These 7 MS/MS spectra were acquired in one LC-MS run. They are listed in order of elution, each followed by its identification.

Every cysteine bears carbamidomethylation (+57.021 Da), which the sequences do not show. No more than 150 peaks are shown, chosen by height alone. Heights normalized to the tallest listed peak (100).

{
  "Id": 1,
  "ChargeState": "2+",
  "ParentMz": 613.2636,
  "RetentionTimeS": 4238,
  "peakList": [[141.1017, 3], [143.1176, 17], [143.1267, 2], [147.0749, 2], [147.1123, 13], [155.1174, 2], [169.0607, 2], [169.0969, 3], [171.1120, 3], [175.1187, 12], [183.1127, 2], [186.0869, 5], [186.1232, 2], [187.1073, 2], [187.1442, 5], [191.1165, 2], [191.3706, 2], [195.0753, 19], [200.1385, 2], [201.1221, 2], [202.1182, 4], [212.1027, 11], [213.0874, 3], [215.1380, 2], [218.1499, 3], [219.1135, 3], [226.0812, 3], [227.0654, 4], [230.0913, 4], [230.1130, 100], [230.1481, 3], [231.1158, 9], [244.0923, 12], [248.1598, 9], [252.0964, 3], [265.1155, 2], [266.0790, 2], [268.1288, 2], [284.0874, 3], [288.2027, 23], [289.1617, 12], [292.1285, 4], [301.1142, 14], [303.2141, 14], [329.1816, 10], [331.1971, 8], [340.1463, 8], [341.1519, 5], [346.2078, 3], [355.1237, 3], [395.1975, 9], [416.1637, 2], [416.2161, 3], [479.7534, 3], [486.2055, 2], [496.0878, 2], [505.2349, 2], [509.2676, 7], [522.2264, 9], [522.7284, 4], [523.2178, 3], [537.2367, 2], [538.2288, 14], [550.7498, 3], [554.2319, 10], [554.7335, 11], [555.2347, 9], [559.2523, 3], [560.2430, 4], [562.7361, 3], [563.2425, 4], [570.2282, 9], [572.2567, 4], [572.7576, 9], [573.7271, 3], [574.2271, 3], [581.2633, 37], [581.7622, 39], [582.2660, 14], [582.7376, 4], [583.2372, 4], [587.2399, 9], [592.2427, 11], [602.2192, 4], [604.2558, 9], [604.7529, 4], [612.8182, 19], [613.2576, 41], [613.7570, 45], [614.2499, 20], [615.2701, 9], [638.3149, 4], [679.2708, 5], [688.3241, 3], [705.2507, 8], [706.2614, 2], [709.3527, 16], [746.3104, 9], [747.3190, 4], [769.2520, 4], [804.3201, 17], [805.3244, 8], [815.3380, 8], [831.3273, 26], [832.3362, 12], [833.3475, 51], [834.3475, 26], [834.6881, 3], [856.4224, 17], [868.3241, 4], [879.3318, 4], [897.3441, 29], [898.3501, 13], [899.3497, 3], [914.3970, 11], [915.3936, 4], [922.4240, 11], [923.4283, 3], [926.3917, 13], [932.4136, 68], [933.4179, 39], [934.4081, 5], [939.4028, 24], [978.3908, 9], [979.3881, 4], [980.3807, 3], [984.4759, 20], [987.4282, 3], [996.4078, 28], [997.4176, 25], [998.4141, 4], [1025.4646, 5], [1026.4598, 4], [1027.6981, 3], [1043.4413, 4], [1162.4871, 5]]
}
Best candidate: TQVSMFDM[Oxidation]TK, carrying a sodium ion in place of a proton (+21.982 Da) at an undetermined site
How sure: probable
Next best: none
Annotated peaks: 147.1123 (y1) | 202.1182 (a2) | 212.1027 (b2-18) | 213.0874 (b2-17) | 230.1130 (b2) | 230.1481 (y2-18) | 231.1158 (b2 13C) | 248.1598 (y2) | 329.1816 (b3) | 331.1971 (y3-64) | 395.1975 (y3) | 416.2161 (b4) | 554.2319 (y9-17^2) | 554.7335 (y9-17^2 13C) | 555.2347 (y9-17^2 13C2) | 562.7361 (y9^2) | 563.2425 (y9^2 13C) | 581.2633 (prec-64^2) | 581.7622 (prec-64^2 13C) | 582.2660 (prec-64^2 13C2) | 604.2558 (prec-18^2) | 604.7529 (prec-18^2 13C) | 615.2701 (y5-64) | 679.2708 (y5) | 746.3104 (y6-64) | 747.3190 (y6-64 13C) | 831.3273 (b7) | 832.3362 (b7 13C) | 833.3475 (y7-64) | 834.3475 (y7-64 13C) | 879.3318 (y7-18) | 897.3441 (y7) | 898.3501 (y7 13C) | 899.3497 (y7 13C2) | 932.4136 (y8-64) | 933.4179 (y8-64 13C) | 978.3908 (y8-18) | 979.3881 (y8-18 13C) | 996.4078 (y8) | 997.4176 (y8 13C) | 998.4141 (y8 13C2)

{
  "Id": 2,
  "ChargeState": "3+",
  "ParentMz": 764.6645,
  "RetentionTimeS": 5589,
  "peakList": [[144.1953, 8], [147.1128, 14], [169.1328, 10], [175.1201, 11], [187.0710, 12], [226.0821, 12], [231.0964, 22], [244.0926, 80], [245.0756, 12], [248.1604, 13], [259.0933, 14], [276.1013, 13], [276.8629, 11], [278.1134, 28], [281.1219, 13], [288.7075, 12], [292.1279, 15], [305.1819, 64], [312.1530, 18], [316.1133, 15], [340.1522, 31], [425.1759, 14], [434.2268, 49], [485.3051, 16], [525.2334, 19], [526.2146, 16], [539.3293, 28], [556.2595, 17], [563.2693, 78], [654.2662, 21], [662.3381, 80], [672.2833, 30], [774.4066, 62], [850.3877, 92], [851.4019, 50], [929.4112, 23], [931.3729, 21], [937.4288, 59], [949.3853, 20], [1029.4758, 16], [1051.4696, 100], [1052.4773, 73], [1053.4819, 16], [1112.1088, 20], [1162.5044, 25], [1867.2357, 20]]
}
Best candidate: QDIADEYNYQNSGMVEEGTK as its M+1 isotope
How sure: confident
Next best: none
Annotated peaks: 147.1128 (y1) | 187.0710 (internal AD) | 226.0821 (b2-18) | 231.0964 (internal EE-28) | 244.0926 (b2) | 245.0756 (internal DE) | 248.1604 (y2) | 259.0933 (internal EE) | 276.1013 (internal SGM) | 278.1134 (internal YN) | 292.1279 (internal YQ) | 305.1819 (y3) | 316.1133 (internal ADE) | 340.1522 (b3-17) | 434.2268 (y4) | 525.2334 (b5-18) | 526.2146 (b5-17) | 563.2693 (y5) | 654.2662 (b6-18) | 662.3381 (y6) | 672.2833 (b6) | 931.3729 (b8-18) | 937.4288 (y9) | 949.3853 (b8) | 1051.4696 (y10) | 1052.4773 (y10 13C) | 1053.4819 (y10 13C2) | 1162.5044 (y11-17)

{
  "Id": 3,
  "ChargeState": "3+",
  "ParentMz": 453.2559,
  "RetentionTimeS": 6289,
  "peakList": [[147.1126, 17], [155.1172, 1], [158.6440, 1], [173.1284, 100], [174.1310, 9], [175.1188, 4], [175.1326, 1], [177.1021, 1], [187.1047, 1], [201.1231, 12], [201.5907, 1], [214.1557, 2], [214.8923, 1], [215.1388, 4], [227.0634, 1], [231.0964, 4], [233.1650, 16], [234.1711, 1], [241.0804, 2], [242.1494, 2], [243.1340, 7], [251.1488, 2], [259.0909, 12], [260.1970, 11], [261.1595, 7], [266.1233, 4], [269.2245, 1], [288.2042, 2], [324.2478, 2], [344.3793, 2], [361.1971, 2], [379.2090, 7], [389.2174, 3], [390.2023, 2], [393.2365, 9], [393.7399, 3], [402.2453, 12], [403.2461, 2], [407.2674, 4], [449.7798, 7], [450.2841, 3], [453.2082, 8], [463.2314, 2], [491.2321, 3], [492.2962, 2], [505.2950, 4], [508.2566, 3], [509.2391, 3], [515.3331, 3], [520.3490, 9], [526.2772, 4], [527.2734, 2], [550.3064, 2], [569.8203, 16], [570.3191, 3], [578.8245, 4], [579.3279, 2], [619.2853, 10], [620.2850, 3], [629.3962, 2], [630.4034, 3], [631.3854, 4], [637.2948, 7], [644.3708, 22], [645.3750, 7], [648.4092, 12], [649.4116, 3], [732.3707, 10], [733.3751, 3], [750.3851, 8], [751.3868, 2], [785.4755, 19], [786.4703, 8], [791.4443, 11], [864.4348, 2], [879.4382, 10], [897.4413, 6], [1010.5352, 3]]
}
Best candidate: SLEEIHQLFLK as its M+1 isotope
How sure: confident
Next best: none
Annotated peaks: 147.1126 (y1) | 173.1284 (a2) | 174.1310 (a2 13C) | 175.1326 (a2 13C2) | 201.1231 (b2) | 214.1557 (internal QL-28) | 215.1388 (internal LE-28) | 231.0964 (internal EE-28) | 233.1650 (internal LF-28) | 234.1711 (internal LF-28 13C) | 241.0804 (internal EE-18) | 242.1494 (internal QL) | 243.1340 (internal LE) | 251.1488 (internal IH) | 259.0909 (internal EE) | 260.1970 (y2) | 261.1595 (internal LF) | 266.1233 (internal HQ) | 379.2090 (internal IHQ) | 389.2174 (internal QLF) | 393.2365 (y6^2) | 393.7399 (y6^2 13C) | 407.2674 (y3) | 449.7798 (y7^2) | 450.2841 (y7^2 13C) | 492.2962 (internal IHQL) | 505.2950 (y8-18^2) | 509.2391 (internal EEIH) | 520.3490 (y4) | 526.2772 (internal HQLF) | 569.8203 (y9-18^2) | 570.3191 (y9-18^2 13C) | 578.8245 (y9^2) | 579.3279 (y9^2 13C) | 631.3854 (y5-17) | 648.4092 (y5) | 649.4116 (y5 13C) | 785.4755 (y6)

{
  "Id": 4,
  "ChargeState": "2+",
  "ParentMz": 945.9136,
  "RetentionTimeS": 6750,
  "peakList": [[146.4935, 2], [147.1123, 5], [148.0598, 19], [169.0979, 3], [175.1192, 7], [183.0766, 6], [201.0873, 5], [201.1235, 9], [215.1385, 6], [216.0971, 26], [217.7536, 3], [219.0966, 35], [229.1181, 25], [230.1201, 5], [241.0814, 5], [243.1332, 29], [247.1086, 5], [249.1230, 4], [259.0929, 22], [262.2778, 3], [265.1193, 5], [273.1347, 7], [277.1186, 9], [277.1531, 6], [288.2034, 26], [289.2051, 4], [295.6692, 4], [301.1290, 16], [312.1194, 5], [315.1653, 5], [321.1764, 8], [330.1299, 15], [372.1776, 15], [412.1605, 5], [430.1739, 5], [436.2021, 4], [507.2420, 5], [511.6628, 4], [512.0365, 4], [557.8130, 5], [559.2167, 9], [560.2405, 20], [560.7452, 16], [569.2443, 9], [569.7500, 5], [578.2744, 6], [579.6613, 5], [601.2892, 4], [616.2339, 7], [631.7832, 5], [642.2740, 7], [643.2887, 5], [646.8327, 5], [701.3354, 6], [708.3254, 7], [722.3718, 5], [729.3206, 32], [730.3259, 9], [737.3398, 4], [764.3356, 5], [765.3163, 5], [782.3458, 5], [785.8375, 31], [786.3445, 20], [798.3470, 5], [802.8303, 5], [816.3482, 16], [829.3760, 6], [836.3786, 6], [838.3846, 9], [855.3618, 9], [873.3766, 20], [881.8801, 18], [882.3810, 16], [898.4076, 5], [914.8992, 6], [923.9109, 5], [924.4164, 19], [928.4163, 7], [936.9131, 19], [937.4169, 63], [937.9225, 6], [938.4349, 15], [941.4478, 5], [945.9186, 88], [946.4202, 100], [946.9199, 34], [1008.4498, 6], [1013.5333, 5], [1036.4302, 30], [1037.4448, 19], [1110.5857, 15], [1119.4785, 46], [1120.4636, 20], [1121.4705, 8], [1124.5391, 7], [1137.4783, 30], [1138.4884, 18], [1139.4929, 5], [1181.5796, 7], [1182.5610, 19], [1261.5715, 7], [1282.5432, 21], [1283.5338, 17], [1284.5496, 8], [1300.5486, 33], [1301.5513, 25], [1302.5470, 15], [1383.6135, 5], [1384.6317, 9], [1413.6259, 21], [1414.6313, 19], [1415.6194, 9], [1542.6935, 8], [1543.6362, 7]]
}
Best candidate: HYEEGLSGYTYLEEAE as its M+1 isotope
How sure: confident
Next best: none
Annotated peaks: 148.0598 (y1) | 201.0873 (y2-18) | 219.0966 (y2) | 273.1347 (a2) | 301.1290 (b2) | 315.1653 (internal GLSG) | 330.1299 (y3-18) | 372.1776 (internal LEE) | 412.1605 (b3-18) | 430.1739 (b3) | 507.2420 (internal TYLE) | 559.2167 (b4) | 560.2405 (b10-18^2) | 560.7452 (b10-18^2 13C) | 569.2443 (b10^2) | 569.7500 (b10^2 13C) | 616.2339 (b5) | 729.3206 (b6) | 730.3259 (b6 13C) | 798.3470 (b7-18) | 816.3482 (b7) | 836.3786 (y7-18) | 855.3618 (b8-18) | 873.3766 (b8) | 1036.4302 (b9) | 1119.4785 (b10-18) | 1137.4783 (b10) | 1138.4884 (b10 13C) | 1139.4929 (b10 13C2) | 1282.5432 (b11-18) | 1300.5486 (b11) | 1301.5513 (b11 13C) | 1302.5470 (b11 13C2) | 1413.6259 (b12) | 1414.6313 (b12 13C) | 1542.6935 (b13)

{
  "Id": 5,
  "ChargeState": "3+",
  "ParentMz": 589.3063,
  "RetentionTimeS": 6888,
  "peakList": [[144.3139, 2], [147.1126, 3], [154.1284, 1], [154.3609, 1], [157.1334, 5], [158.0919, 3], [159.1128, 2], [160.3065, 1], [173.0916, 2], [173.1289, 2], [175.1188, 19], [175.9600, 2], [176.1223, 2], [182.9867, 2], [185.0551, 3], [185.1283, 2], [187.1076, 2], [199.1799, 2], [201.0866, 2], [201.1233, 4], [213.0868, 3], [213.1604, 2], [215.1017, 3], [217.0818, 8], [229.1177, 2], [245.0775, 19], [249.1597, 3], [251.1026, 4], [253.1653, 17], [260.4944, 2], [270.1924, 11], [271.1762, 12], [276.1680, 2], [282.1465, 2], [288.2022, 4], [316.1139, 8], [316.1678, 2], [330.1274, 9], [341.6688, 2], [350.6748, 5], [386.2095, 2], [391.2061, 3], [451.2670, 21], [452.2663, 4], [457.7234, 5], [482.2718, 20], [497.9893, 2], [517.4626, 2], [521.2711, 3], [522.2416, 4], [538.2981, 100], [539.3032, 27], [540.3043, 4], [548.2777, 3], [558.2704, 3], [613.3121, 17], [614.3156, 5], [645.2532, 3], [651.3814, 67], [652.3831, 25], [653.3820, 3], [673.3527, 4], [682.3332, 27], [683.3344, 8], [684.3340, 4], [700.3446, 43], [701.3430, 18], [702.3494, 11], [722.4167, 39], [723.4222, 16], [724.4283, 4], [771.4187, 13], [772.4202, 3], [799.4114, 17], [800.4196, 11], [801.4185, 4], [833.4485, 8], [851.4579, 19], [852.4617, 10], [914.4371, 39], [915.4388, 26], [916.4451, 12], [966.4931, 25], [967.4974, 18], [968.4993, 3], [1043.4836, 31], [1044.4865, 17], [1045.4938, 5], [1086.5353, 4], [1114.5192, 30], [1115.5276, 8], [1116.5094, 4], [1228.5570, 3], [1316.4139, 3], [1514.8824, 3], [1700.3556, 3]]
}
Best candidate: LRPDMSVDEAISYIR as its M+1 isotope
How sure: confident
Next best: none
Annotated peaks: 157.1334 (internal AI-28) | 158.0919 (y1-17) | 159.1128 (internal SV-28) | 173.0916 (internal EA-28) | 173.1289 (internal IS-28) | 175.1188 (y1) | 176.1223 (y1 13C) | 185.1283 (internal AI) | 187.1076 (internal SV) | 201.0866 (internal EA) | 201.1233 (internal IS) | 213.0868 (internal PD) | 215.1017 (internal VD) | 217.0818 (internal DE-28) | 245.0775 (internal DE) | 251.1026 (internal SY) | 253.1653 (b2-17) | 270.1924 (b2) | 271.1762 (y2-17) | 288.2022 (y2) | 316.1139 (internal DEA) | 341.6688 (b6-18^2) | 350.6748 (b6^2) | 391.2061 (b7-18^2) | 451.2670 (y3) | 452.2663 (y3 13C) | 457.7234 (b8^2) | 482.2718 (b4) | 521.2711 (y4-17) | 522.2416 (b9^2) | 538.2981 (y4) | 539.3032 (y4 13C) | 540.3043 (y4 13C2) | 613.3121 (b5) | 614.3156 (b5 13C) | 645.2532 (internal PDMSVD) | 651.3814 (y5) | 652.3831 (y5 13C) | 653.3820 (y5 13C2) | 682.3332 (b6-18) | 683.3344 (b6-18 13C) | 684.3340 (b6-18 13C2) | 700.3446 (b6) | 701.3430 (b6 13C) | 702.3494 (b6 13C2) | 722.4167 (y6) | 723.4222 (y6 13C) | 724.4283 (y6 13C2) | 771.4187 (a7) | 772.4202 (a7 13C) | 799.4114 (b7) | 800.4196 (b7 13C) | 801.4185 (b7 13C2) | 833.4485 (y7-18) | 851.4579 (y7) | 852.4617 (y7 13C) | 914.4371 (b8) | 915.4388 (b8 13C) | 916.4451 (b8 13C2) | 966.4931 (y8) | 967.4974 (y8 13C) | 968.4993 (y8 13C2) | 1043.4836 (b9) | 1044.4865 (b9 13C) | 1045.4938 (b9 13C2) | 1114.5192 (b10) | 1115.5276 (b10 13C)

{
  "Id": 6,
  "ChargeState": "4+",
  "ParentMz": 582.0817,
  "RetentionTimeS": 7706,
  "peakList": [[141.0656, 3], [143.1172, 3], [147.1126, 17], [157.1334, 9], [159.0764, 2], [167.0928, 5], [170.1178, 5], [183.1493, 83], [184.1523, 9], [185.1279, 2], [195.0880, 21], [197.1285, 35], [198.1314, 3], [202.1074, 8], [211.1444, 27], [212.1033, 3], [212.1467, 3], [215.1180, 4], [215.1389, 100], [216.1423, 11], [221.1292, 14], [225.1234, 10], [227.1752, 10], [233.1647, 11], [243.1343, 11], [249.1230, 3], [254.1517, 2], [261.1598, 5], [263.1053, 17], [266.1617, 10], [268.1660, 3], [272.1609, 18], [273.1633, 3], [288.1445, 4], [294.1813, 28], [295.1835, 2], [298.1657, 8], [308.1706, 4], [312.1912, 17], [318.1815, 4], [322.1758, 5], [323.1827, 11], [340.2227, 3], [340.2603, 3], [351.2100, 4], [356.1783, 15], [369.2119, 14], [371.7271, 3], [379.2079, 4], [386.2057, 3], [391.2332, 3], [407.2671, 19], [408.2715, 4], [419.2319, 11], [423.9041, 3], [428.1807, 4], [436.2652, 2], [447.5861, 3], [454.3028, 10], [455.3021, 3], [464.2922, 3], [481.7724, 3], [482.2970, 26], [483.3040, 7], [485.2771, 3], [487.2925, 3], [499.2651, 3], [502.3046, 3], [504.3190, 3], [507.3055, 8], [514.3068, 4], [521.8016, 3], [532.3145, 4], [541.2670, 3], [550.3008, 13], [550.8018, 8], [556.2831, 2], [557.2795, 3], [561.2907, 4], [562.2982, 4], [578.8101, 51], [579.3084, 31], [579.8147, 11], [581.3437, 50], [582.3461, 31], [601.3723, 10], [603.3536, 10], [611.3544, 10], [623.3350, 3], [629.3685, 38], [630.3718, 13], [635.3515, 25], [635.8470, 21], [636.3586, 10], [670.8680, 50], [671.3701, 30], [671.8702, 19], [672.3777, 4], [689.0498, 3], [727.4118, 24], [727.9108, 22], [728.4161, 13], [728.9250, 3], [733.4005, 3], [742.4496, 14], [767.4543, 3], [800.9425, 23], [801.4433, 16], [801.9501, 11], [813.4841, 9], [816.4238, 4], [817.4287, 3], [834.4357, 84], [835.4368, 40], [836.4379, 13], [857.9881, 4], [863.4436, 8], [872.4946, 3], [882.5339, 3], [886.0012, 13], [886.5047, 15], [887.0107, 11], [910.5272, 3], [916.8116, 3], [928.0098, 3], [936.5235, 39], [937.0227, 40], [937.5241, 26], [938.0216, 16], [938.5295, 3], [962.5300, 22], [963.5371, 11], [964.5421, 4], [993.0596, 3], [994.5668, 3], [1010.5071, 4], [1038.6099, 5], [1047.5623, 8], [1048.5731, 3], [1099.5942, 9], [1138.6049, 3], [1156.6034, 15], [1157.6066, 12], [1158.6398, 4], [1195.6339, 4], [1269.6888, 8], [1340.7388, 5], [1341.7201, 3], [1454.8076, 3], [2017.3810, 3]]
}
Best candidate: ELPITGLFLAIGHKPNTDLFK as its M+1 isotope
How sure: confident
Next best: none
Annotated peaks: 141.0656 (internal TG-18) | 147.1126 (y1) | 157.1334 (internal LA-28) | 159.0764 (internal TG) | 167.0928 (internal GH-28) | 183.1493 (internal LP-28) | 184.1523 (internal LP-28 13C) | 185.1279 (internal LA) | 195.0880 (internal GH) | 211.1444 (internal LP) | 212.1033 (internal PN) | 212.1467 (internal LP 13C) | 215.1389 (a2) | 216.1423 (a2 13C) | 225.1234 (b2-18) | 233.1647 (internal LF-28) | 243.1343 (b2) | 254.1517 (internal ITG-18) | 261.1598 (internal LF) | 266.1617 (internal HK) | 272.1609 (internal ITG) | 273.1633 (internal ITG 13C) | 294.1813 (y2) | 295.1835 (y2 13C) | 308.1706 (internal IGH) | 312.1912 (a3) | 318.1815 (internal GLF) | 322.1758 (b3-18) | 323.1827 (internal GHK) | 369.2119 (internal PITG) | 379.2079 (internal AIGH) | 386.2057 (y10^3) | 407.2671 (y3) | 408.2715 (y3 13C) | 419.2319 (internal TGLF) | 423.9041 (y11^3) | 428.1807 (internal PNTD) | 436.2652 (internal IGHK) | 447.5861 (y12^3) | 481.7724 (y8^2) | 482.2970 (internal PITGL) | 483.3040 (internal PITGL 13C) | 485.2771 (y13^3) | 550.3008 (y9^2) | 550.8018 (y9^2 13C) | 578.8101 (y10^2) | 579.3084 (y10^2 13C) | 579.8147 (y10^2 13C2) | 623.3350 (y5) | 629.3685 (internal PITGLF) | 630.3718 (internal PITGLF 13C) | 635.3515 (y11^2) | 670.8680 (y12^2) | 671.3701 (y12^2 13C) | 671.8702 (y12^2 13C2) | 672.3777 (y12^2 13C3) | 727.4118 (y13^2) | 727.9108 (y13^2 13C) | 728.4161 (y13^2 13C2) | 800.9425 (y14^2) | 801.4433 (y14^2 13C) | 801.9501 (y14^2 13C2) | 816.4238 (y7-18) | 817.4287 (y7-18 13C) | 834.4357 (y7) | 835.4368 (y7 13C) | 836.4379 (y7 13C2) | 886.0012 (y16^2) | 886.5047 (y16^2 13C) | 887.0107 (y16^2 13C2) | 928.0098 (y17-17^2) | 936.5235 (y17^2) | 937.0227 (y17^2 13C) | 937.5241 (y17^2 13C2) | 938.0216 (y17^2 13C3) | 962.5300 (y8) | 963.5371 (y8 13C) | 964.5421 (y8 13C2) | 993.0596 (y18^2) | 1099.5942 (y9) | 1138.6049 (y10-18) | 1156.6034 (y10) | 1157.6066 (y10 13C) | 1269.6888 (y11) | 1340.7388 (y12)

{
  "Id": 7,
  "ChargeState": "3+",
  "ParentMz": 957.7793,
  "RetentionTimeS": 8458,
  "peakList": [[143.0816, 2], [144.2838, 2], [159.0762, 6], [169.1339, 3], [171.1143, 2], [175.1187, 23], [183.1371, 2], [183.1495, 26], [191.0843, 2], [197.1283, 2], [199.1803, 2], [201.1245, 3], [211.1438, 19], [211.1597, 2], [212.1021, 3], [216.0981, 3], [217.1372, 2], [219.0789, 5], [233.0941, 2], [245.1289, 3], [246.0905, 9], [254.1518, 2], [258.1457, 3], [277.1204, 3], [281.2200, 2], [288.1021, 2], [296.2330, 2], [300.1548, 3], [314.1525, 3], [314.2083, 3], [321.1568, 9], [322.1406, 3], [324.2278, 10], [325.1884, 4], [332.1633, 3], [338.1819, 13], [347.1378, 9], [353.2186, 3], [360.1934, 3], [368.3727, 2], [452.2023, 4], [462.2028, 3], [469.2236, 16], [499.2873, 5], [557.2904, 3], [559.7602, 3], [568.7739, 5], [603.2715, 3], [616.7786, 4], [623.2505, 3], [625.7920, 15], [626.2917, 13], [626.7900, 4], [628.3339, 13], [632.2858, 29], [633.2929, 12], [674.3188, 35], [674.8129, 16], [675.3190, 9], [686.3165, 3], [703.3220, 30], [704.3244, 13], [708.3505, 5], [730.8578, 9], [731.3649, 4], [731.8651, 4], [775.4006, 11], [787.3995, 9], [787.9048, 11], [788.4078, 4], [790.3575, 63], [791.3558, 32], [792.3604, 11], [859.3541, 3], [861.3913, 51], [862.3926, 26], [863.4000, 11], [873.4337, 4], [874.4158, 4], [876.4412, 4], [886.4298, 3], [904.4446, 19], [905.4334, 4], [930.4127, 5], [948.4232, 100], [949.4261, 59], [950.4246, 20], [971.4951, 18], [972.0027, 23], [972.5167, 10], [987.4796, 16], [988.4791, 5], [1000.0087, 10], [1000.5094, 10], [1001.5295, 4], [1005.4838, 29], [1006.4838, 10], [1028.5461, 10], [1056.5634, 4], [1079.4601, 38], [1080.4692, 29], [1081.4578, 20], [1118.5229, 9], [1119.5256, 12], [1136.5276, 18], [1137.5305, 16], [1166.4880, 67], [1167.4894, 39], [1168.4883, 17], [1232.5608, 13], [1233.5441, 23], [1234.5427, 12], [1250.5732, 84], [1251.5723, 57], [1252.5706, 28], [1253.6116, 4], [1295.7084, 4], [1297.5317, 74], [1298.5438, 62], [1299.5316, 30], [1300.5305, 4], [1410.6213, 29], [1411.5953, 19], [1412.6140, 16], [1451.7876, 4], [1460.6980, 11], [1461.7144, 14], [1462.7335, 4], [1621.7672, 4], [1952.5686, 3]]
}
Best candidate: IGISQEFETMNPLIMSMSASAYMYR as its M+1 isotope
How sure: confident
Next best: none
Annotated peaks: 159.0762 (internal SA) | 171.1143 (b2) | 175.1187 (y1) | 183.1495 (internal PL-28) | 191.0843 (internal MS-28) | 201.1245 (internal IS) | 211.1438 (internal PL) | 212.1021 (internal NP) | 216.0981 (internal SQ) | 219.0789 (internal MS) | 233.0941 (internal TM) | 246.0905 (internal MN) | 258.1457 (internal GIS) | 277.1204 (internal EF) | 314.1525 (internal IMS-18) | 321.1568 (y2-17) | 322.1406 (internal SAY) | 324.2278 (internal PLI) | 325.1884 (internal NPL) | 332.1633 (internal IMS) | 338.1819 (y2) | 347.1378 (internal TMN) | 353.2186 (b4-18) | 452.2023 (y3-17) | 469.2236 (y3) | 499.2873 (b5) | 628.3339 (b6) | 632.2858 (y4) | 633.2929 (y4 13C) | 703.3220 (y5) | 704.3244 (y5 13C) | 775.4006 (b7) | 790.3575 (y6) | 791.3558 (y6 13C) | 792.3604 (y6 13C2) | 861.3913 (y7) | 862.3926 (y7 13C) | 863.4000 (y7 13C2) | 876.4412 (a8) | 886.4298 (b8-18) | 904.4446 (b8) | 930.4127 (y8-18) | 948.4232 (y8) | 949.4261 (y8 13C) | 950.4246 (y8 13C2) | 987.4796 (b9-18) | 988.4791 (b9-18 13C) | 1005.4838 (b9) | 1006.4838 (b9 13C) | 1079.4601 (y9) | 1080.4692 (y9 13C) | 1118.5229 (b10-18) | 1119.5256 (b10-18 13C) | 1136.5276 (b10) | 1137.5305 (b10 13C) | 1166.4880 (y10) | 1167.4894 (y10 13C) | 1168.4883 (y10 13C2) | 1232.5608 (b11-18) | 1233.5441 (b11-17) | 1234.5427 (b11-17 13C) | 1250.5732 (b11) | 1251.5723 (b11 13C) | 1252.5706 (b11 13C2) | 1297.5317 (y11) | 1298.5438 (y11 13C) | 1410.6213 (y12) | 1460.6980 (b13)

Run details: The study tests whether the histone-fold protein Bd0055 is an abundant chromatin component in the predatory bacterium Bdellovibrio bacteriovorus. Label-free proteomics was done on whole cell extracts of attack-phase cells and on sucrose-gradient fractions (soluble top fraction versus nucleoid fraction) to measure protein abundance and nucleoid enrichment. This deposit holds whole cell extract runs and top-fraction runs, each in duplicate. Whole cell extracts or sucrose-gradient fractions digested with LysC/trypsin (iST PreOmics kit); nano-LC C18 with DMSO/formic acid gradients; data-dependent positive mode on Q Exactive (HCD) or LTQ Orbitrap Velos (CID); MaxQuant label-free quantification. Conditions of this sample: organism: Bdellovibrio bacteriovorus; material: cells; extract: whole cell extract; method: Q Exactive, HCD, 120 min gradient. Proteins were subjected to digestion with trypsin. The fragmentation method was HCD.